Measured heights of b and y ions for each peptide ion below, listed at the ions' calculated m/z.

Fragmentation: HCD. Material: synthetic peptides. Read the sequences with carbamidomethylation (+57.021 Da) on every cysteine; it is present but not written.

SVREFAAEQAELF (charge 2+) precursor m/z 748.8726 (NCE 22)
166.086 (10) = y(1)
279.170 (40) = y(2)
343.209 (3) = b(3)
408.213 (5) = y(3)
445.722 (2) = b(8)++
472.251 (2) = b(4)
479.250 (4) = y(4)
509.751 (20) = b(9)++
545.270 (44) = b(10)++
607.309 (5) = y(5)
609.791 (100) = b(11)++
619.320 (6) = b(5)
666.333 (40) = b(12)++
690.357 (11) = b(6)
736.351 (4) = y(6)
761.394 (16) = b(7)
807.388 (1) = y(7)
890.437 (18) = b(8)
1018.495 (19) = b(9)
1089.532 (17) = b(10)
1218.575 (53) = b(11)
1331.659 (4) = b(12)

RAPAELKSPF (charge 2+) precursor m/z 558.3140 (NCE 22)
166.086 (2) = y(1)
228.146 (2) = b(2)
263.139 (100) = y(2)
350.171 (41) = y(3)
383.732 (3) = b(7)++
427.248 (16) = b(8)++
475.775 (16) = b(9)++
478.266 (4) = y(4)
525.278 (8) = b(5)
591.350 (4) = y(5)
638.362 (8) = b(6)
766.457 (36) = b(7)
853.489 (44) = b(8)

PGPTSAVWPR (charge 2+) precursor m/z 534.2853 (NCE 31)
155.081 (29) = b(2)
175.119 (6) = y(1)
252.134 (2) = b(3)
272.172 (20) = y(2)
353.182 (5) = b(4)
440.214 (3) = b(5)
457.248 (81) = y(8)++
458.251 (29) = y(3)
485.759 (8) = y(9)++
511.251 (5) = b(6)
557.319 (30) = y(4)
610.320 (5) = b(7)
628.357 (37) = y(5)
715.389 (76) = y(6)
796.399 (4) = b(8)
816.436 (49) = y(7)
913.489 (42) = y(8)
970.510 (100) = y(9)

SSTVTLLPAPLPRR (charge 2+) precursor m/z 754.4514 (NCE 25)
175.119 (20) = y(1)
403.753 (12) = y(7)++
428.273 (4) = y(3)
460.295 (11) = y(8)++
476.235 (5) = b(5)
516.837 (3) = y(9)++
567.361 (9) = y(10)++
589.319 (14) = b(6)
616.896 (5) = y(11)++
638.410 (6) = y(5)
667.419 (8) = y(12)++
702.403 (11) = b(7)
806.500 (100) = y(7)
919.584 (16) = y(8)
1032.668 (4) = y(9)
1080.630 (3) = b(11)
1133.715 (8) = y(10)
1333.784 (11) = b(13)